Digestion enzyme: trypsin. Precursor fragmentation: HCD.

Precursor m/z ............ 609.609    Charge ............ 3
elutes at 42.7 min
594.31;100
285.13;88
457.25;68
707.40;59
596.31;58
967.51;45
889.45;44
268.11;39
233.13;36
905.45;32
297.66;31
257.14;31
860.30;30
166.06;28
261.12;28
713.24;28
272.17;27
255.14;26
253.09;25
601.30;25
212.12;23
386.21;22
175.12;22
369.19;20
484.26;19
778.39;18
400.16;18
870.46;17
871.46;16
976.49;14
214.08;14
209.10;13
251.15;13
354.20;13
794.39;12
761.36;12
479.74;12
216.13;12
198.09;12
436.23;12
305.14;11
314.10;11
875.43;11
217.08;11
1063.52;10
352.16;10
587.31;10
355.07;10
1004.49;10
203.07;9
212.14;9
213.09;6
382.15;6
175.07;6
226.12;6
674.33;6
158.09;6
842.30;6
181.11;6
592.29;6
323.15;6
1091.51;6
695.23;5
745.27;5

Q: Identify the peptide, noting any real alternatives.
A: FHDSEEDPYLHANPR (very strong)

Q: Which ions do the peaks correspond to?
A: 158.09 is y1-NH3 | 175.07 is int DS-CO | 175.12 is y1 | 181.11 is int HA-CO | 203.07 is int DS | 209.10 is int HA | 213.09 is int DP | 217.08 is int SE | 233.13 is int PY-CO | 251.15 is int LH | 253.09 is int HD | 255.14 is y2-NH3 | 257.14 is a2 | 261.12 is int PY | 272.17 is y2 | 285.13 is b2 | 297.66 is y5++ | 323.15 is int HAN | 354.20 is y6++ | 369.19 is y3-NH3 | 382.15 is b3-H2O | 386.21 is y3 | 400.16 is b3 | 436.23 is int LHAN | 457.25 is y4 | 484.26 is y8++ | 594.31 is y5 | 707.40 is y6 | 745.27 is b6 | 842.30 is b7-H2O | 860.30 is b7 | 870.46 is y7 | 967.51 is y8